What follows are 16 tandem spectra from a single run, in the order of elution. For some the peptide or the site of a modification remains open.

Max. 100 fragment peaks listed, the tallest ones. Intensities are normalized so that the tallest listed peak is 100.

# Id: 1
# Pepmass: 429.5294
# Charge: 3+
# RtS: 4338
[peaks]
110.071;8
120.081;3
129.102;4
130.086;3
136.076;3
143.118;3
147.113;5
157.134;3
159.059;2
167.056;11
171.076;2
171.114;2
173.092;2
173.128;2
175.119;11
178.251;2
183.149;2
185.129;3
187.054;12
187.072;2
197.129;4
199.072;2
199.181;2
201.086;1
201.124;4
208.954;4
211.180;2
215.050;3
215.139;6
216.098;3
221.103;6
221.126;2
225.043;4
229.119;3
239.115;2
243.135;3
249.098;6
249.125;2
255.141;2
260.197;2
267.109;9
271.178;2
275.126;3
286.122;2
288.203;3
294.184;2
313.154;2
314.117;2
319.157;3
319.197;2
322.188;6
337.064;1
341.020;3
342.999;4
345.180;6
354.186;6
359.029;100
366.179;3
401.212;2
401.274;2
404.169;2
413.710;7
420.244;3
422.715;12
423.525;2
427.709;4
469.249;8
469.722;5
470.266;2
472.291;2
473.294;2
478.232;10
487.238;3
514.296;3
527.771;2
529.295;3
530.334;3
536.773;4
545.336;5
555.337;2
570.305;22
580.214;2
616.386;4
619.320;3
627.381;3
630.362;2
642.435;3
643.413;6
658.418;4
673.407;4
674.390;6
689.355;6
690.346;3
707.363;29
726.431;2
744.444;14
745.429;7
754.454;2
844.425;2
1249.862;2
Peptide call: C(+39.99)AVEHHTFFR (75%) or something else (25%)
Annotation: imm H (110.071); imm F (120.081); y1 (175.119); a2 (187.054); b2 (215.050); a3 (286.122); b3 (314.117); y2 (322.188); y5-H2O++ (345.180); y5++ (354.186); internal VEH (366.179); internal EHH (404.169); y6-H2O++ (413.710); y6++ (422.715); precursor-H2O+++ (423.525); y3 (469.249); y7-H2O++ (478.232); y7++ (487.238); y8-H2O++ (527.771); y8++ (536.773); y4 (570.305); b5 (580.214); y5-H2O (689.355); y5-NH3 (690.346); y5 (707.363); y6 (844.425)

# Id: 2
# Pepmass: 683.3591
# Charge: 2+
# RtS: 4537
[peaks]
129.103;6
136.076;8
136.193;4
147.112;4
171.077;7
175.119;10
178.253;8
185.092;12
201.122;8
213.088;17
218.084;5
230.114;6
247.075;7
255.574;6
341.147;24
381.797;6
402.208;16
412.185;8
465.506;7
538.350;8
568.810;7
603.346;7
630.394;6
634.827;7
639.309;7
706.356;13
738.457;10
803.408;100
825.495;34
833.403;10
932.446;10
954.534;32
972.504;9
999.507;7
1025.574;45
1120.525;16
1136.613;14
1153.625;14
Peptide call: (+26.02)-ADQAESSLHLIR (85%) or something else (15%)
Annotation: y1 (175.119); a2 (185.092); internal SL (201.122); b2 (213.088); b3 (341.147); b4 (412.185); y4 (538.350); y10-NH3++ (568.810); y11++ (634.827); y6 (738.457); y7 (825.495); y8 (954.534); y9 (1025.574); y10-NH3 (1136.613); y10 (1153.625)

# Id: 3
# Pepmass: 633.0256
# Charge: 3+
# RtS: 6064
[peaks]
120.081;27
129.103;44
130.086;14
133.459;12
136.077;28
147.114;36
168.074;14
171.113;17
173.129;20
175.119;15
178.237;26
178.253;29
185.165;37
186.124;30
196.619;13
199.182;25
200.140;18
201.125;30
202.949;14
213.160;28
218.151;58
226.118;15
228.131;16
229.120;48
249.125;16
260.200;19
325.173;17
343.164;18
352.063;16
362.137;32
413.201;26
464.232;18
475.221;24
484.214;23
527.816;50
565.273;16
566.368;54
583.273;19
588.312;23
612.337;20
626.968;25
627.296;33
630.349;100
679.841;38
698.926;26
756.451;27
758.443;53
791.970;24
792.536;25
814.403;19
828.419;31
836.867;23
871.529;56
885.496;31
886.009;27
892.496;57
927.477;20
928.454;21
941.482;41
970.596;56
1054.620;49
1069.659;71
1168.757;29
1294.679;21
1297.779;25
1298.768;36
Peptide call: LN(+0.98)SANVEVVVIKPTVDAK (90%) or LNSAN(+0.98)VEVVVIKPTVDAK (5%)
Same sequence; the site is what is uncertain.
Annotation for the first candidate: y1-H2O (129.103); y1-NH3 (130.086); y1 (147.114); y2-H2O (200.140); a2 (201.125); y2 (218.151); b2 (229.120); internal NVE (343.164); b6-NH3 (583.273); y6-H2O (612.337); y6 (630.349); y13++ (698.926); y7 (758.443); b8 (828.419); y8 (871.529); y17++ (892.496); b9 (927.477); y9 (970.596); y10 (1069.659); y12 (1297.779)

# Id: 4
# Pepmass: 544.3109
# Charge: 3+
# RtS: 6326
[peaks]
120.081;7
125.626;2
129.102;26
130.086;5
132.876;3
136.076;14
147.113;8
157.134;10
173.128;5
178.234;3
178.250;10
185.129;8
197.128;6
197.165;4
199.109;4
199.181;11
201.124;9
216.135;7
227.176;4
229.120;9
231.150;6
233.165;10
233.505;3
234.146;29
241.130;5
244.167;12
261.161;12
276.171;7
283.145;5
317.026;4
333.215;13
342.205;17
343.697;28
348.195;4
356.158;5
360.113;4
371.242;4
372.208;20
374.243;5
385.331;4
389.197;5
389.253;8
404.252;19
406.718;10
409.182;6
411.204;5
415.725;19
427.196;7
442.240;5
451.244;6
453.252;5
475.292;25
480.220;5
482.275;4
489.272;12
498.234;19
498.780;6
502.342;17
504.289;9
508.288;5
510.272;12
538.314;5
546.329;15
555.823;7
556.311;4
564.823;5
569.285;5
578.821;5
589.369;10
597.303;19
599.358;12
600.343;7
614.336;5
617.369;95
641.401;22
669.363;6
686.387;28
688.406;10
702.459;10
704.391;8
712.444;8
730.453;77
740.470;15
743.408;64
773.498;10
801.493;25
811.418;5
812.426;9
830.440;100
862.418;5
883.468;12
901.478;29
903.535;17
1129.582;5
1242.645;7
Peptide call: KFLIDLASGGT(-18.01)AAAVSK (85%) or something else (15%)
Annotation: imm F (120.081); y1-H2O (129.102); y1-NH3 (130.086); y1 (147.113); internal LA-CO (157.134); internal LA (185.129); internal LI-CO (199.181); internal ID-CO (201.124); y2-H2O (216.135); internal LI (227.176); internal ID (229.120); internal FL-CO (233.165); y2 (234.146); internal FL (261.161); b2 (276.171); y3 (333.215); internal LID (342.205); y8++ (343.697); b3-H2O (371.242); y9++ (372.208); internal FLI (374.243); b3 (389.253); y4 (404.252); y10-H2O++ (406.718); y10++ (415.725); y11-H2O++ (442.240); y11++ (451.244); y5 (475.292); internal FLID (489.272); y12-H2O++ (498.780); b4 (502.342); precursor-H2O+++ (538.314); y6 (546.329); b12++ (578.821); a5 (589.369); b5-H2O (599.358); b5-NH3 (600.343); b13++ (614.336); b5 (617.369); y8-NH3 (669.363); y8 (686.387); a6 (702.459); b6-H2O (712.444); b6 (730.453); y9 (743.408); a7 (773.498); b7 (801.493); y10-H2O (812.426); y10 (830.440); y11-H2O (883.468); y11 (901.478); y13 (1129.582)

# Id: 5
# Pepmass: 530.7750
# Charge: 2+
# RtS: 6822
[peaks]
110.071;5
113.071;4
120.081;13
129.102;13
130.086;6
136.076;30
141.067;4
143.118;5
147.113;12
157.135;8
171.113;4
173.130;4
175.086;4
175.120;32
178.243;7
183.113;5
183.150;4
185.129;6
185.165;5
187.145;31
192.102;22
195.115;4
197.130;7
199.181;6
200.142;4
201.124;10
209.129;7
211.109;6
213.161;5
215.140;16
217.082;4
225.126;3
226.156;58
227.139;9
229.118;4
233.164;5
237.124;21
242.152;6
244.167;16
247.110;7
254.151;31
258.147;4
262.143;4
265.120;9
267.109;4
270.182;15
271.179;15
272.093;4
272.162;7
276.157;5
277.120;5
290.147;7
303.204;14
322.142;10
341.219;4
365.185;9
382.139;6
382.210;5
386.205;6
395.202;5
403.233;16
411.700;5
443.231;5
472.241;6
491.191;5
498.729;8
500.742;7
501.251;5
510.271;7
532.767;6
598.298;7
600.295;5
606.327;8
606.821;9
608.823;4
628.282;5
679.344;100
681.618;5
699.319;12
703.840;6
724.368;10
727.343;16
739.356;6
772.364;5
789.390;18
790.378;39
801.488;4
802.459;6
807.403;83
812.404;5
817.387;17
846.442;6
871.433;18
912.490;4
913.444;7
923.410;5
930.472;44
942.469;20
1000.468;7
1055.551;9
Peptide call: (+26.02)-NLQFEIDR (60%) or something else (40%)
Annotation: a1 (113.071); imm F (120.081); b1 (141.067); y1 (175.120); a2 (226.156); b2-NH3 (237.124); b2 (254.151); y2 (290.147); b3-NH3 (365.185); b3 (382.210); y3-NH3 (386.205); y6-H2O++ (395.202); y3 (403.233); y5 (679.344); y6-H2O (789.390); y6-NH3 (790.378); y6 (807.403)

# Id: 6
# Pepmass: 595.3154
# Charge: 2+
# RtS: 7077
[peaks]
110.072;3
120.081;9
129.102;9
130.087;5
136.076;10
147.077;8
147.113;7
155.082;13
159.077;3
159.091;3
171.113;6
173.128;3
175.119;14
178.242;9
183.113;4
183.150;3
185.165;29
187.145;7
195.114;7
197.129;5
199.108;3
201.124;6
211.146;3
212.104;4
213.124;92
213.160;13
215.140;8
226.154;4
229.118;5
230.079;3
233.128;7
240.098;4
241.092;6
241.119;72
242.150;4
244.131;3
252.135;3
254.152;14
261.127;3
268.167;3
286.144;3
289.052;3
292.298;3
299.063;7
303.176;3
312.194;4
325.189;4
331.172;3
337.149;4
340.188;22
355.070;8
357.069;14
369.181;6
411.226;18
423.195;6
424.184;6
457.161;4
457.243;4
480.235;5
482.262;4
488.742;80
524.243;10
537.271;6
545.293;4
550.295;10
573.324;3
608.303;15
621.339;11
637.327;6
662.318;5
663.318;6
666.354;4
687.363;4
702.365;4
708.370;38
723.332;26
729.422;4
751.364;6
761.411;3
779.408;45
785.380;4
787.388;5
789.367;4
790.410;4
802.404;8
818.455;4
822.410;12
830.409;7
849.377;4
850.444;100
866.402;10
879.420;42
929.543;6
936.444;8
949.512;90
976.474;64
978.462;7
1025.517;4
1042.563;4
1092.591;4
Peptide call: (+26.02)-DVVAASAFVER (80%) or something else (20%)
Annotation: imm F (120.081); internal AS (159.077); internal VA (171.113); y1 (175.119); internal VE-CO (201.124); a2 (213.124); internal VE (229.118); b2 (241.119); internal VAA (242.150); a3 (312.194); b3 (340.188); b4 (411.226); b5 (482.262); y4 (550.295); y5 (621.339); y6 (708.370); y7 (779.408); y8 (850.444); y9 (949.512)

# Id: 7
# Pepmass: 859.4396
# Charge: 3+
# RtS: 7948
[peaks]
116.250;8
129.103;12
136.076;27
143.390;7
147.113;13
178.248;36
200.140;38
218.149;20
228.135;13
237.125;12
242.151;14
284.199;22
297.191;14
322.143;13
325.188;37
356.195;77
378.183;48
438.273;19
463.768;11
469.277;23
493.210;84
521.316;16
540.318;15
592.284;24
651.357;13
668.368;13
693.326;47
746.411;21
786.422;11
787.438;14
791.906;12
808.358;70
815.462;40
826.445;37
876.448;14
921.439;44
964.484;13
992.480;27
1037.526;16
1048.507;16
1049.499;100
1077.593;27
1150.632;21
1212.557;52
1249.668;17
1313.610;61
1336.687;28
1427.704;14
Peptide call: NLQIAQGTPGGLITYGAIDTVN(+0.98)C(+57.02)AK (99%)
Annotation: y1-H2O (129.103); imm Y (136.076); y1 (147.113); a2 (200.140); y2 (218.149); b2 (228.135); internal LQ (242.151); internal GLI (284.199); internal TYG (322.143); internal PGGL (325.188); b3 (356.195); y3 (378.183); internal PGGLI (438.273); b4 (469.277); y4 (493.210); b5 (540.318); y5 (592.284); b6-NH3 (651.357); b6 (668.368); y6 (693.326); y7 (808.358); b8 (826.445); y8 (921.439); y9 (992.480); b11 (1037.526); y10 (1049.499); b12 (1150.632); y11 (1212.557); y12 (1313.610)

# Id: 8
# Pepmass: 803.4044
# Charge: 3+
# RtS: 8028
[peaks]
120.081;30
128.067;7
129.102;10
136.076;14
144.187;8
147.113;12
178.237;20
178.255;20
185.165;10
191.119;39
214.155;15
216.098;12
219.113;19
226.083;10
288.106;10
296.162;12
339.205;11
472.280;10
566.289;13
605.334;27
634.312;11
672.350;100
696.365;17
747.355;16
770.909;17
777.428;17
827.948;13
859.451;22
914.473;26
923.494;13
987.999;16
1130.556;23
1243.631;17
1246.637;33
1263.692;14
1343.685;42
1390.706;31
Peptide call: AFTNEQLNVFLTDHTAPFVDK at M+1 (85%) or something else (15%)
Annotation: imm F (120.081); y1-H2O (129.102); y1 (147.113); a2 (191.119); b2 (219.113); y5 (605.334); y7 (777.428); y8 (914.473); y10 (1130.556); y11 (1243.631); y12 (1390.706)

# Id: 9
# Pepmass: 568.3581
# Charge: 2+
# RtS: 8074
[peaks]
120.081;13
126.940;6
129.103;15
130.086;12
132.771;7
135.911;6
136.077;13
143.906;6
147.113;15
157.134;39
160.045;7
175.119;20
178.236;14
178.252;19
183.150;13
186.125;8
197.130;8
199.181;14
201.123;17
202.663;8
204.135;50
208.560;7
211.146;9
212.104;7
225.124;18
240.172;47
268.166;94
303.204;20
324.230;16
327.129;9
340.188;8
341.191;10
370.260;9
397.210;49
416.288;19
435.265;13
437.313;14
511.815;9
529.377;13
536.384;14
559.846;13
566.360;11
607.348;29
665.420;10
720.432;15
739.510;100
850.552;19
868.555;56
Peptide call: (+26.02)-LQEPLLLVGK (90%)
Annotation: y1-H2O (129.103); y1-NH3 (130.086); y1 (147.113); internal PL-CO (183.150); y2-H2O (186.125); y2 (204.135); internal PL (211.146); a2 (240.172); b2 (268.166); y3 (303.204); internal PLL (324.230); internal EPL (340.188); y7++ (370.260); b3 (397.210); y4 (416.288); internal PLLL (437.313); y5 (529.377); internal PLLLV (536.384); precursor-NH3++ (559.846); b5 (607.348); b6 (720.432); y7 (739.510); y8 (868.555)

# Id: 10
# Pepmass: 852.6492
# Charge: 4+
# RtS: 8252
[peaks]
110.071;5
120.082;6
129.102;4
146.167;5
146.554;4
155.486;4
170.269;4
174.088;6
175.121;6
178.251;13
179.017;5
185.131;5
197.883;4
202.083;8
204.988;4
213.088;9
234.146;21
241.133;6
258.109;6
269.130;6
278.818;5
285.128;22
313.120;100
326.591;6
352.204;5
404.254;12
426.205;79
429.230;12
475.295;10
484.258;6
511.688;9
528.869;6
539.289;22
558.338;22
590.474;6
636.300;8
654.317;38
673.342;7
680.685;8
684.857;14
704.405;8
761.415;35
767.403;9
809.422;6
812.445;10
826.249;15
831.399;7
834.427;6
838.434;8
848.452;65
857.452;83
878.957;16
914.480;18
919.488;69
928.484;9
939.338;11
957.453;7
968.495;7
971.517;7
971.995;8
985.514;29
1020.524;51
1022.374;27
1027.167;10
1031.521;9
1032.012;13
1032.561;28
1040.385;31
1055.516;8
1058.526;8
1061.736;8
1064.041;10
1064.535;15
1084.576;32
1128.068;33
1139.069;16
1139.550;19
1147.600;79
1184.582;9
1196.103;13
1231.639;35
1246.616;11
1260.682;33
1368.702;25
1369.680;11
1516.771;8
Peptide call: NSQEDDDLTIGASPDAGLAFHFVQPSDANVVR plus a sodium ion in place of a proton (+21.982 Da), site not determined (90%)
Annotation: imm H (110.071); imm F (120.082); a2 (174.088); y1 (175.121); internal LA (185.131); b2 (202.083); internal PD (213.088); b3-NH3 (313.120); y8++ (429.230); y9-H2O++ (484.258); y5 (558.338); y19+++ (680.685); y12++ (684.857); b7 (826.249); y8 (857.452); y16++ (878.957); y17++ (914.480); b8 (939.338); y9-NH3 (968.495); y18++ (971.995); y9 (985.514); y19++ (1020.524); b9-H2O (1022.374); b9 (1040.385); y20-NH3++ (1055.516); y20++ (1064.041); y20++ iso1 (1064.535); y10 (1084.576); y22++ (1128.068); y11 (1231.639); y12 (1368.702)

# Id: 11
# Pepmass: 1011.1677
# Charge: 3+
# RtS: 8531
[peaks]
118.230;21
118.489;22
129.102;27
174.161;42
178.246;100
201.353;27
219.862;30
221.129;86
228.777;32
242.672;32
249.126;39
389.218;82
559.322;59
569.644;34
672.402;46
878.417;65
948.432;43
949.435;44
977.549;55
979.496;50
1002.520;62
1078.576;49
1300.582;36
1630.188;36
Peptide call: TFANEEKQPINSLSFDMTGTFLGIGGQK at M+1 (90%)
Annotation: y1-H2O (129.102); a2 (221.129); b2 (249.126); y4 (389.218); y6 (559.322); y7 (672.402); b8 (948.432); b8 iso1 (949.435); y10 (977.549); y11 (1078.576)

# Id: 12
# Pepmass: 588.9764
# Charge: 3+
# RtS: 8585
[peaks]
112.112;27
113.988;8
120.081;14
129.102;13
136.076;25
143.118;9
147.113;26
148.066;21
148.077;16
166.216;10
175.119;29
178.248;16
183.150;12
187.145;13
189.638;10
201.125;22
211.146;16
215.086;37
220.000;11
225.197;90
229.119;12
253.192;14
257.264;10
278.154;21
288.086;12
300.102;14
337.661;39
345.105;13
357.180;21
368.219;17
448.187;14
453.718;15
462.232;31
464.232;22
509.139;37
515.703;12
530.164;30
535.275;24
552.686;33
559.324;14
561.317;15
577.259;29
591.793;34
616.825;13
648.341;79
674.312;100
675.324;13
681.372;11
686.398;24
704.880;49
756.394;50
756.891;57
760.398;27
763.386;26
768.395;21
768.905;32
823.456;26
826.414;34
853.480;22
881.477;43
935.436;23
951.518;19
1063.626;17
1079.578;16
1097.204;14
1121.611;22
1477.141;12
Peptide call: unassigned

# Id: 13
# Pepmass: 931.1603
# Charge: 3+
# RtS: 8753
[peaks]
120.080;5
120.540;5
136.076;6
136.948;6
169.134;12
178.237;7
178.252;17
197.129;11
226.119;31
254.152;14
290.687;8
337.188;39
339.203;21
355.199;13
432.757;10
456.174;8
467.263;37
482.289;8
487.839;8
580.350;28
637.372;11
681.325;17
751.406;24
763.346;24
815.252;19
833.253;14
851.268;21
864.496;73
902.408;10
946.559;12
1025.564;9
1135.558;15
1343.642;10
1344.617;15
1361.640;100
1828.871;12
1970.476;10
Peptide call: (+26.02)-AQIQIGNIVPVGTLPEGTTIC(+57.02)NVENK (40%) or something else (60%)
Annotation: internal VP-CO (169.134); internal VP (197.129); b2 (226.119); internal PVG (254.152); b3 (339.203); internal PVGT (355.199); b4 (467.263); b5 (580.350); b6 (637.372); y12++ (681.325); b7 (751.406); y6 (763.346); b8 (864.496); y10 (1135.558); y12-H2O (1343.642); y12-NH3 (1344.617); y12 (1361.640)

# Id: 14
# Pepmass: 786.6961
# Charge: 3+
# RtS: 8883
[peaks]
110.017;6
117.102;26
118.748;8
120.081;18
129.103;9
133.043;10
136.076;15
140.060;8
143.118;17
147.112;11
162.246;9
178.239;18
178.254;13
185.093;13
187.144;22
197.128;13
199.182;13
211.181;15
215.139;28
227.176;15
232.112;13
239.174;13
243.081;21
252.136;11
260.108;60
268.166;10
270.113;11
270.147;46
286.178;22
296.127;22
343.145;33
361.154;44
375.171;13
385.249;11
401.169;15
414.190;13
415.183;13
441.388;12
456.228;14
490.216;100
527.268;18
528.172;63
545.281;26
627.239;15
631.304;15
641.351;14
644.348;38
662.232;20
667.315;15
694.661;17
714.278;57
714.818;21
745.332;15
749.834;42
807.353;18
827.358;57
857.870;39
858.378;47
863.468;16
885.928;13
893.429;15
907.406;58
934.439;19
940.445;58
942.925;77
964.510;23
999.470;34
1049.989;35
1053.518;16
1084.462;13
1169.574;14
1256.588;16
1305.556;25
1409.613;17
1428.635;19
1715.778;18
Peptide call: VC(+57.02)TLAVTDAGDSDIILSVPSESA plus a potassium ion in place of a proton (+37.956 Da), site not determined (40%) or something else (60%)
Annotation: imm C(cam) (133.043); a2 (232.112); b2 (260.108); internal TLA-H2O (268.166); internal TLA (286.178); b3-H2O (343.145); b3 (361.154); internal C(+57.02)TL (375.171); internal TLAV (385.249); b4-H2O (456.228); b5-H2O (527.268); y5 (528.172); b5 (545.281); y6 (627.239); b6 (644.348); y7 (714.278); y8 (827.358); y9 (940.445); y10 (1053.518); b13 (1305.556); y14-H2O (1409.613)

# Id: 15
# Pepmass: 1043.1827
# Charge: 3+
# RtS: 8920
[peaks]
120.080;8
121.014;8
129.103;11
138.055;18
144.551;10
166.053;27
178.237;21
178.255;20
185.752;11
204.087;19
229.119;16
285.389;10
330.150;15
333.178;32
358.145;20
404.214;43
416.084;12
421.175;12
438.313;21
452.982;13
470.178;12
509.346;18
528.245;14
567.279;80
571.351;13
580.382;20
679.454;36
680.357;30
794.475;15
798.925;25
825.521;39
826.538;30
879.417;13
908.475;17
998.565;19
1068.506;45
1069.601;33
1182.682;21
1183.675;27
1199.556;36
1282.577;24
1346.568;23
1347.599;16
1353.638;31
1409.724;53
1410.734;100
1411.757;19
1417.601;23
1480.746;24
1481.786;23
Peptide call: KPVIAAVN(+0.98)GFALGGGNELAM(+15.99)MC(+57.02)DIIYAGEK at M+1 (90%)
Annotation: imm F (120.080); y1-H2O (129.103); internal DI (229.119); y3 (333.178); y4 (404.214); internal YAGE (421.175); b4 (438.313); b5 (509.346); y5 (567.279); b6 (580.382); b7 (679.454); y6 (680.357); b8 (794.475); b17++ (798.925); y8 (908.475); b10 (998.565); y9 (1068.506); b11 (1069.601); b12 (1182.682); b12 iso1 (1183.675); y10 (1199.556); y11-CH4SO (1282.577); y11 (1346.568); b26-NH3++ (1353.638); y12 (1417.601)

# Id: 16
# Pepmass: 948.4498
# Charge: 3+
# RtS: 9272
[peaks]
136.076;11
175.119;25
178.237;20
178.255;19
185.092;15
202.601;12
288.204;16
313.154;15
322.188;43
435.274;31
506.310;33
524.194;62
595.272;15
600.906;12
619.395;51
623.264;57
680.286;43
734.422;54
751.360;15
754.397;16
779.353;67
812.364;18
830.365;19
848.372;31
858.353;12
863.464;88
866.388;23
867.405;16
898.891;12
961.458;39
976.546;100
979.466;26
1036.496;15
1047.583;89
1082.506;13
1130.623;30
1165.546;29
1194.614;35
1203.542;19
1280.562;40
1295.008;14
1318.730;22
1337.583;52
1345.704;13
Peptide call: C(+39.99)VGSHVGVSIGEDGPSQM(+15.99)ALEDLAIFR (70%) or something else (30%)
Annotation: y1 (175.119); internal PS (185.092); internal PSQ (313.154); y2 (322.188); y3 (435.274); y4 (506.310); b5 (524.194); a6 (595.272); y5 (619.395); b6 (623.264); b7 (680.286); y6 (734.422); a8 (751.360); b8 (779.353); b9-H2O (848.372); y7 (863.464); b9 (866.388); b18++ (898.891); b10-H2O (961.458); y8 (976.546); b10 (979.466); b11 (1036.496); y9 (1047.583); y10-CH4SO (1130.623); b12 (1165.546); y10 (1194.614); b13 (1280.562); b14 (1337.583)

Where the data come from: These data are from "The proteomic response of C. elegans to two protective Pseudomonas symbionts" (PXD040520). Sample from Caenorhabditis elegans. The sample: material: whole body; genotype: wild type; treatment: Escherichia coli OP50 (control); time: 12 h post L4 (young adult); medium: peptone-free medium plates. Proteins were proteolysed with trypsin. Spectra were acquired by HCD fragmentation; the instrument was Orbitrap Fusion Lumos.